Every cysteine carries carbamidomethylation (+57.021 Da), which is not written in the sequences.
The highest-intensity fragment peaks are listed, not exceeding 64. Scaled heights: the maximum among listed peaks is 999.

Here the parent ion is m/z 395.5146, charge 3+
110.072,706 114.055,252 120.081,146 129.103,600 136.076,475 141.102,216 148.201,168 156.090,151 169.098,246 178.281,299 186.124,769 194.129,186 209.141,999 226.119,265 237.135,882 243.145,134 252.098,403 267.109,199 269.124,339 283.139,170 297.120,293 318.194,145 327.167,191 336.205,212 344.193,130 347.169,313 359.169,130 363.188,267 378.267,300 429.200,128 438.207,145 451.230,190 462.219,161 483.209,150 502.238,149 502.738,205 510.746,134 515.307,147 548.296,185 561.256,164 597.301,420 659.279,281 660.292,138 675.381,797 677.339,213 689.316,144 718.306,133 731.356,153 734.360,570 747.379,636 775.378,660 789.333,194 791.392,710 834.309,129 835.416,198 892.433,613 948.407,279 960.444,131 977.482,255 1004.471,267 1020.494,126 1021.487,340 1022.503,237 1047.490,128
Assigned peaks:
ion	m/z
a2	209.141
b2	237.135
immonium H	110.072
c8	892.433
c6	734.360
immonium Y	136.076
c5	597.301
y8	948.407
b4^2+	226.119
b3	336.205
c7	835.416
b4	451.230
b9^2+	502.238
b8^2+	438.207
b3-18	318.194
c9^2+	510.746
b6^2+	359.169
y9	1047.490
b8-18^2+	429.200
c9	1020.494
Ranked matches: {"HVVDEHTGQY": 0.99}
Mods: none
Matched intensity: 36%
Backbone bonds with an ion: 9 of 9
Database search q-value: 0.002
Protein: Jouberin (AHI1, Q8N157)
Order taken from the database: none

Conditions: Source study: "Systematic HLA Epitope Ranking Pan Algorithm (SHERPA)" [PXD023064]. The sample originates from Homo sapiens. The peptides were analyzed without enzymatic digestion. Peptides were fragmented with EThcD and the spectra were recorded on Orbitrap Fusion Lumos.